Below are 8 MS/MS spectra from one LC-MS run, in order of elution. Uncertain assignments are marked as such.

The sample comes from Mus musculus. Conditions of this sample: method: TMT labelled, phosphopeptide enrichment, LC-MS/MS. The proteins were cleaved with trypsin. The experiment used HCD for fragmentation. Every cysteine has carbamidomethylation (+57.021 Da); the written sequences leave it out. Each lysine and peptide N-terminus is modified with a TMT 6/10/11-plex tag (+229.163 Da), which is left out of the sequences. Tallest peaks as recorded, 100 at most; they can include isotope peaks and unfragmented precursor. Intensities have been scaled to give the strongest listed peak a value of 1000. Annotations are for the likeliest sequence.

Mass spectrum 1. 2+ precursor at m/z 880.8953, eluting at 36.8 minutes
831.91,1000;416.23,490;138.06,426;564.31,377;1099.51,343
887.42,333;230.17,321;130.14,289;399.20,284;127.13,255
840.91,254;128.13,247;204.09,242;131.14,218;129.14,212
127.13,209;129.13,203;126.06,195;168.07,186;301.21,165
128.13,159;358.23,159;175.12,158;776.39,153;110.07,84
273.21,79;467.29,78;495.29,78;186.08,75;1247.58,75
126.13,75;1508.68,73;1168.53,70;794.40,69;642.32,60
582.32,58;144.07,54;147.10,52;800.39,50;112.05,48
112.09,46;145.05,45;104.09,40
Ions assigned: y1 at 175.12 | y4 at 416.23 | y6 at 642.32 | y8 at 800.39 | y9 at 887.42 | y11 at 1099.51 | b1 at 301.21 | b2 at 358.23 | b3 at 495.29 | y4-NH3 at 399.20 | y12-H3PO4 at 1168.53 | b4-H3PO4 at 564.31 | b6-H3PO4 at 776.39 | b11-H3PO4 at 1247.58 | a1 at 273.21 | a3 at 467.29 | precursor-H3PO4^2+ at 831.91 | immonium H at 110.07 | immonium R-NH3 at 112.09 | whole tag at 230.17 | tag reporter at 126.13 | tag reporter at 127.13 | tag reporter at 127.13 | tag reporter at 128.13 | tag reporter at 128.13 | tag reporter at 129.13 | tag reporter at 129.14 | tag reporter at 130.14 | tag reporter at 131.14
Leading candidate: AGHS(ph)PDSSAPEPGSR, probability 99%
Mods: phosphorylation on S4 | Molecular formula: C66[13C]4H111N21[15N]O29P | Precursor error: +1.8 ppm | Order taken from the database: P5-D6, S8-A9, P10-E11, P12-S14

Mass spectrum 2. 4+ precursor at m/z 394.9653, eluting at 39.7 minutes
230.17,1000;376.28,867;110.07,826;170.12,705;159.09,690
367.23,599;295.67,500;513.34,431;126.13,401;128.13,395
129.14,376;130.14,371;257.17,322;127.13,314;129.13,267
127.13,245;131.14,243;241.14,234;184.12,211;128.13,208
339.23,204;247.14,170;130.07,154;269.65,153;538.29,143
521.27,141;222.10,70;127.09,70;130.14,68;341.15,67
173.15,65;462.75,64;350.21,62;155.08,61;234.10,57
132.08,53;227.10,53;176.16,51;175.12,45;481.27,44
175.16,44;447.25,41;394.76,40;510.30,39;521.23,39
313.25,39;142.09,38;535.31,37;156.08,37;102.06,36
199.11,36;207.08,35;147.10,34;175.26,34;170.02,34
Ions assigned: y1 at 376.28 | y2 at 513.34 | y2^2+ at 257.17 | y3^2+ at 350.21 | b1 at 367.23 | b1^2+ at 184.12 | b2 at 481.27 | b2^2+ at 241.14 | b3 at 538.29 | b3^2+ at 269.65 | y5-H2O^2+ at 462.75 | b3-NH3 at 521.27 | a1 at 339.23 | a3 at 510.30 | internal-GP-CO at 127.09 | internal-GP at 155.08 | internal-PE-CO at 199.11 | internal-PE at 227.10 | internal-PEN at 341.15 | immonium E at 102.06 | immonium H at 110.07 | immonium W at 159.09 | whole tag at 230.17 | tag reporter at 126.13 | tag reporter at 127.13 | tag reporter at 127.13 | tag reporter at 128.13 | tag reporter at 128.13 | tag reporter at 129.13 | tag reporter at 129.14 | tag reporter at 130.14 | tag reporter at 130.14 | tag reporter at 131.14
Leading candidate: HNGPENWHK, probability 99%
Mods: only the fixed ones | Molecular formula: C65[13C]8H107N19[15N]2O18 | Precursor error: +0.6 ppm | Order taken from the database: P4-N6

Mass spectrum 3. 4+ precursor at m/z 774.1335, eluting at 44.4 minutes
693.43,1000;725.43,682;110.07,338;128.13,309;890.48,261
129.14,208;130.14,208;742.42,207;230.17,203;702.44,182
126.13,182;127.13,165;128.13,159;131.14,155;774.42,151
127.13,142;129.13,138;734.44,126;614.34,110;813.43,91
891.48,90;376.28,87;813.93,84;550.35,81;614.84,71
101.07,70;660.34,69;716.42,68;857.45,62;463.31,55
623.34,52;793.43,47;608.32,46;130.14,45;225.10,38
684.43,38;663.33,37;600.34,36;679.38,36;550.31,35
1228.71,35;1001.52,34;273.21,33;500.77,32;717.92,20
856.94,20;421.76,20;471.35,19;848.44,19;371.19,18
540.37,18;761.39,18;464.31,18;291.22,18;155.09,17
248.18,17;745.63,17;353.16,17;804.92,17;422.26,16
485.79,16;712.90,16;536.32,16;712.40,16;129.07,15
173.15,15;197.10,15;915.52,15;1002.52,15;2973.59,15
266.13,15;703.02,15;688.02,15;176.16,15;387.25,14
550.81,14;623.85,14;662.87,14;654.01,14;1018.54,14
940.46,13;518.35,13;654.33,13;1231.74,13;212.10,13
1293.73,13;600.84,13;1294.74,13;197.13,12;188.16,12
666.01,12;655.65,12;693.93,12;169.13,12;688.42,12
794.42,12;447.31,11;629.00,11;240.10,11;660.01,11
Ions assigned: y1 at 376.28 | y2 at 463.31 | y4 at 679.38 | y5 at 793.43 | y6 at 890.48 | y7 at 1018.54 | b3^2+ at 387.25 | b7^2+ at 663.33 | b9^2+ at 761.39 | y7-NH3 at 1001.52 | y7-H2O^2+ at 500.77 | y15-NH3^2+ at 940.46 | b4-H3PO4^2+ at 421.76 | b5-H3PO4^2+ at 485.79 | b6-H3PO4^2+ at 550.31 | b7-H3PO4^2+ at 614.34 | b8-H3PO4^2+ at 662.87 | b9-H3PO4^2+ at 712.40 | b11-H3PO4^2+ at 813.43 | internal-SHQ at 353.16 | immonium Q at 101.07 | immonium H at 110.07 | whole tag at 230.17 | tag reporter at 126.13 | tag reporter at 127.13 | tag reporter at 127.13 | tag reporter at 128.13 | tag reporter at 128.13 | tag reporter at 129.13 | tag reporter at 129.14 | tag reporter at 130.14 | tag reporter at 130.14 | tag reporter at 131.14 | b4-H3PO4^2+ 13C at 422.26 | y2 13C at 464.31 | b6-H3PO4^2+ 13C at 550.81 | b7-H3PO4^2+ 13C at 614.84 | b9-H3PO4^2+ 13C at 712.90 | y5 13C at 794.42 | b11-H3PO4^2+ 13C at 813.93 | y6 13C at 891.48 | y7-NH3 13C at 1002.52
Leading candidate: GKES(ph)QEQPVSDSHQQPNESSK, probability 99%
Mods: phosphorylation on S4 | Molecular formula: C117[13C]12H209N33[15N]3O49P | Precursor error: +0.9 ppm | Order taken from the database: G1-E3, S4-Q7, P8-V9, S10-Q14, E18-S19

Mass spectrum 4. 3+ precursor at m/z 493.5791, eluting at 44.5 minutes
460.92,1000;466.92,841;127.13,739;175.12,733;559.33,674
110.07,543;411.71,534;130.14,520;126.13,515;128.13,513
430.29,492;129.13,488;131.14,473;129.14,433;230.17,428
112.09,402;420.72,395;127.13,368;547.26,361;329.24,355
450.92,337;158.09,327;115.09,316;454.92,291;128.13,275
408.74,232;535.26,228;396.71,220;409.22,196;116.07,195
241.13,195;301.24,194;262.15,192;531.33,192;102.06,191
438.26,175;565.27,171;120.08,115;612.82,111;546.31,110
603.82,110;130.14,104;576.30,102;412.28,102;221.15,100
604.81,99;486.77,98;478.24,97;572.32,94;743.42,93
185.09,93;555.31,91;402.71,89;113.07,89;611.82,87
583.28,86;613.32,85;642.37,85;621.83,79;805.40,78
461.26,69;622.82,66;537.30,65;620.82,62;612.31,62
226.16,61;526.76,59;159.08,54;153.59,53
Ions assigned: y1 at 175.12 | y2 at 262.15 | y3 at 409.22 | b1 at 329.24 | b2 at 430.29 | b3 at 559.33 | b5^2+ at 408.74 | y1-NH3 at 158.09 | y4-H3PO4 at 478.24 | y5-H3PO4 at 565.27 | y7-H3PO4^2+ at 411.71 | b2-H2O at 412.28 | b4-H2O at 642.37 | b7-H3PO4^2+ at 486.77 | b9-H3PO4^2+ at 603.82 | a1 at 301.24 | a3 at 531.33 | precursor-H3PO4^3+ at 460.92 | immonium E at 102.06 | immonium R-NH3 at 112.09 | immonium F at 120.08 | whole tag at 230.17 | tag reporter at 126.13 | tag reporter at 127.13 | tag reporter at 127.13 | tag reporter at 128.13 | tag reporter at 128.13 | tag reporter at 129.13 | tag reporter at 129.14 | tag reporter at 130.14 | tag reporter at 130.14 | tag reporter at 131.14
Leading candidate: VTETRSS(ph)FSR, probability 85% or VTETRS(ph)SFSR, probability 15%
Too few site-determining ions to place the modification firmly.
Mods: phosphorylation on S7 | Molecular formula: C56[13C]4H101N17[15N]O23P | Precursor error: +1.7 ppm | Order taken from the database: T4-R5, S6-S7

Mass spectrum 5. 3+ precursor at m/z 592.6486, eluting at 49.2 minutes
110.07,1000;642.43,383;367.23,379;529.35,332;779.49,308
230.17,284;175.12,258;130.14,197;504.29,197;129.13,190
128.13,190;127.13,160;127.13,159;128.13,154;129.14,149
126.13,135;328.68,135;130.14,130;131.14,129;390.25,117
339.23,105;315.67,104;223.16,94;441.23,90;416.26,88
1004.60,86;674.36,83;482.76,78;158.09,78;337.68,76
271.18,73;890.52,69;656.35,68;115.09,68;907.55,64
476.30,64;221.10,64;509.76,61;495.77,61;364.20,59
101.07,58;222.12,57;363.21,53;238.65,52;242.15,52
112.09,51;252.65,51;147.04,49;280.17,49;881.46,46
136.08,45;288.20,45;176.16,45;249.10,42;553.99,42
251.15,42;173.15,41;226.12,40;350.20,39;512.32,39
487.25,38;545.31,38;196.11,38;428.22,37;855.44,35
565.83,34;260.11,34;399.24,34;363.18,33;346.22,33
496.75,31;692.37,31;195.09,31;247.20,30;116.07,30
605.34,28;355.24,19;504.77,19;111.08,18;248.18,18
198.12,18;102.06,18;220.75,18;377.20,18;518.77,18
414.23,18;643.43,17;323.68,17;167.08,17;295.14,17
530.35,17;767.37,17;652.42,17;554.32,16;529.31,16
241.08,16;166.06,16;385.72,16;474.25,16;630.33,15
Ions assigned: y1 at 175.12 | y2 at 288.20 | y3 at 416.26 | y4 at 529.35 | y5 at 642.43 | y6 at 779.49 | y6^2+ at 390.25 | y7 at 907.55 | y8 at 1004.60 | b1 at 367.23 | b2 at 504.29 | b2^2+ at 252.65 | b3 at 605.34 | y1-NH3 at 158.09 | y2-NH3 at 271.18 | y3-NH3 at 399.24 | y4-NH3 at 512.32 | y7-NH3 at 890.52 | b4-H3PO4 at 674.36 | b4-H3PO4^2+ at 337.68 | b7-H3PO4^2+ at 518.77 | a1 at 339.23 | a2 at 476.30 | internal-PQ-CO at 198.12 | internal-HI-CO at 223.16 | internal-PQ at 226.12 | internal-LQ at 242.15 | internal-HI at 251.15 | internal-ILQ at 355.24 | internal-PQH at 363.18 | immonium Q at 101.07 | immonium H at 110.07 | immonium R-NH3 at 112.09 | whole tag at 230.17 | tag reporter at 126.13 | tag reporter at 127.13 | tag reporter at 127.13 | tag reporter at 128.13 | tag reporter at 128.13 | tag reporter at 129.13 | tag reporter at 129.14 | tag reporter at 130.14 | tag reporter at 130.14 | tag reporter at 131.14 | immonium H 13C at 111.08 | y4 13C at 530.35 | y5 13C at 643.43
Leading candidate: HHTS(ph)PQHILQIR, probability 98%
Mods: phosphorylation on S4 | Molecular formula: C72[13C]4H124N24[15N]O22P | Precursor error: +2.5 ppm | Order taken from the database: none

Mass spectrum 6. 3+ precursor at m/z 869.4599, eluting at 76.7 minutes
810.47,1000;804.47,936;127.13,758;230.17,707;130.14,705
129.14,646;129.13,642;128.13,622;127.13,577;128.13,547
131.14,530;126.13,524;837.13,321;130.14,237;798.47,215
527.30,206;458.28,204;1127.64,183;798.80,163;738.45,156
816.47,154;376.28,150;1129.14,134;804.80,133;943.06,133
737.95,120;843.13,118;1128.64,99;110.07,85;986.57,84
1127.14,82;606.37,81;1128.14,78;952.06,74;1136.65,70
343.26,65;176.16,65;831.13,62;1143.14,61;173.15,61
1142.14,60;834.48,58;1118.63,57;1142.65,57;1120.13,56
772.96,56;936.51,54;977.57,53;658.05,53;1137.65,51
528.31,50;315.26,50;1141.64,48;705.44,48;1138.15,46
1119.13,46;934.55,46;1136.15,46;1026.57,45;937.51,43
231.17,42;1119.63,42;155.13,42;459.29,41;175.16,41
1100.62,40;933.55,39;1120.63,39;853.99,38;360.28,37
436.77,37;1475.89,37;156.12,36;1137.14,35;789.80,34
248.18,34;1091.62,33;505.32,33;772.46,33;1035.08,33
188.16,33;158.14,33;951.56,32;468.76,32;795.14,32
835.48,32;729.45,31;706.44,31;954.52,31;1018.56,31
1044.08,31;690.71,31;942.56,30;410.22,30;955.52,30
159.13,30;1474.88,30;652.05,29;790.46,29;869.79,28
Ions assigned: y1 at 376.28 | y2 at 505.32 | y3 at 606.37 | y4 at 705.44 | y5 at 834.48 | y6 at 933.55 | y9^2+ at 737.95 | b1 at 343.26 | b2 at 458.28 | y5-H2O at 816.47 | y10-H3PO4^2+ at 772.46 | y13-H3PO4^2+ at 942.56 | b3-H3PO4 at 527.30 | a1 at 315.26 | whole tag at 230.17 | tag reporter at 126.13 | tag reporter at 127.13 | tag reporter at 127.13 | tag reporter at 128.13 | tag reporter at 128.13 | tag reporter at 129.13 | tag reporter at 129.14 | tag reporter at 130.14 | tag reporter at 130.14 | tag reporter at 131.14 | whole tag 13C at 231.17 | b2 13C at 459.29 | b3-H3PO4 13C at 528.31 | y4 13C at 706.44 | y9^2+ 13C at 738.45 | y10-H3PO4^2+ 13C at 772.96 | y5 13C at 835.48 | y6 13C at 934.55
Leading candidate: LDS(ph)PSRS(ph)PSKVEVTEK, probability 55% or LDS(ph)PSRSPS(ph)KVEVTEK, probability 35% or LDSPS(ph)RS(ph)PSKVEVTEK, probability 5%
Too few site-determining ions to place the modification firmly.

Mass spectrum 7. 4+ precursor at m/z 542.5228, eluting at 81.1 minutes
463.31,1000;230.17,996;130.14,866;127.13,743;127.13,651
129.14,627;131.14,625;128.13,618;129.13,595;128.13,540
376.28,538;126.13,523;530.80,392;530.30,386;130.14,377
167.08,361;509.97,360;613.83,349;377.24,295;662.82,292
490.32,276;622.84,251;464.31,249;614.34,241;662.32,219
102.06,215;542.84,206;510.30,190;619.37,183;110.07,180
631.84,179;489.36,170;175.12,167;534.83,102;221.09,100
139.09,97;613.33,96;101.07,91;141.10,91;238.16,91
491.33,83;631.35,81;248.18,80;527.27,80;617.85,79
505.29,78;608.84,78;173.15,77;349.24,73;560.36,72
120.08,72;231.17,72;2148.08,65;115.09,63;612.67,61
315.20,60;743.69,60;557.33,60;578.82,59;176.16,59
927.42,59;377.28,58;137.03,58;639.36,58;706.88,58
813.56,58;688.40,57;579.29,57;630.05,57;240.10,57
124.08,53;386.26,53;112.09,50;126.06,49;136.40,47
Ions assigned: y1 at 376.28 | y2 at 463.31 | y3 at 560.36 | b1 at 377.24 | b2 at 490.32 | b3 at 619.37 | b7^2+ at 579.29 | y4-H3PO4^2+ at 315.20 | b7-H3PO4^2+ at 530.30 | b8-H3PO4^2+ at 578.82 | b9-H2O^2+ at 662.32 | a1 at 349.24 | immonium Q at 101.07 | immonium E at 102.06 | immonium R-NH3 at 112.09 | immonium F at 120.08 | whole tag at 230.17 | tag reporter at 126.13 | tag reporter at 127.13 | tag reporter at 127.13 | tag reporter at 128.13 | tag reporter at 128.13 | tag reporter at 129.13 | tag reporter at 129.14 | tag reporter at 130.14 | tag reporter at 130.14 | tag reporter at 131.14 | whole tag 13C at 231.17 | y1 13C at 377.28 | y2 13C at 464.31 | b2 13C at 491.33 | b7-H3PO4^2+ 13C at 530.80 | b9-H2O^2+ 13C at 662.82
Leading candidate: FLEQSRS(ph)PSVS(ph)PSK, probability 55% or FLEQSRS(ph)PS(ph)VSPSK, probability 30% or FLEQS(ph)RSPSVS(ph)PSK, probability 10% or FLEQS(ph)RSPS(ph)VSPSK, probability 5%
Too few site-determining ions to place the modification firmly.

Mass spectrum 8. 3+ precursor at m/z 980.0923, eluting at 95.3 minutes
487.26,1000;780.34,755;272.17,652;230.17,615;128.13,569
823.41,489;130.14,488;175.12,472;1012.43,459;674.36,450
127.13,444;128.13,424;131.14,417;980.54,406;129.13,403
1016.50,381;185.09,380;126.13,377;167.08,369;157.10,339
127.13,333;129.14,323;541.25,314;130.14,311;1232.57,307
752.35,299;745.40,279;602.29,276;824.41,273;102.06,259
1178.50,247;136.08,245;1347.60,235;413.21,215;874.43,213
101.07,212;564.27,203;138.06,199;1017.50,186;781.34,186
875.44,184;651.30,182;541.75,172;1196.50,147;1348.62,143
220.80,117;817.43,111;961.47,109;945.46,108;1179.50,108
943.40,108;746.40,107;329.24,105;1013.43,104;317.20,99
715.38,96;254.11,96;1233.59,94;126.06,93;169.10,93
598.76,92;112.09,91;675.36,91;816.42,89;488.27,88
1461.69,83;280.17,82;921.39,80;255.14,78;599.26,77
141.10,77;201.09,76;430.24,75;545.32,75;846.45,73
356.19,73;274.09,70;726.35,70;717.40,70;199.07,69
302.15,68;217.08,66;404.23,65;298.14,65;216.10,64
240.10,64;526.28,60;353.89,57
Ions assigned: y1 at 175.12 | y4 at 430.24 | y5 at 487.26 | y6 at 602.29 | y7 at 715.38 | y8 at 816.42 | y9 at 945.46 | y10 at 1016.50 | y12 at 1232.57 | y13 at 1347.60 | b1 at 317.20 | b2 at 404.23 | b3 at 564.27 | b4 at 651.30 | b5 at 780.34 | b6 at 943.40 | y3-NH3 at 356.19 | b7-H3PO4 at 1012.43 | a5 at 752.35 | internal-PS-CO at 157.10 | internal-PS-H2O at 167.08 | internal-PS at 185.09 | internal-SE-H2O at 199.07 | internal-EA at 201.09 | internal-SE at 217.08 | internal-PSLD at 413.21 | immonium E at 102.06 | immonium R-NH3 at 112.09 | immonium Y at 136.08 | whole tag at 230.17 | tag reporter at 126.13 | tag reporter at 127.13 | tag reporter at 127.13 | tag reporter at 128.13 | tag reporter at 128.13 | tag reporter at 129.13 | tag reporter at 129.14 | tag reporter at 130.14 | tag reporter at 130.14 | tag reporter at 131.14 | y5 13C at 488.27 | b5 13C at 781.34 | b7-H3PO4 13C at 1013.43 | y10 13C at 1017.50 | y12 13C at 1233.59
Leading candidate: SSCSEYS(ph)PSPSLDSEAETLDGGPTR, probability 90%
Mods: phosphorylation on S7 | Molecular formula: C114[13C]4H186N30[15N]O52PS | Precursor error: +4.2 ppm | Order taken from the database: S7-L12, S14-E15, G22-T24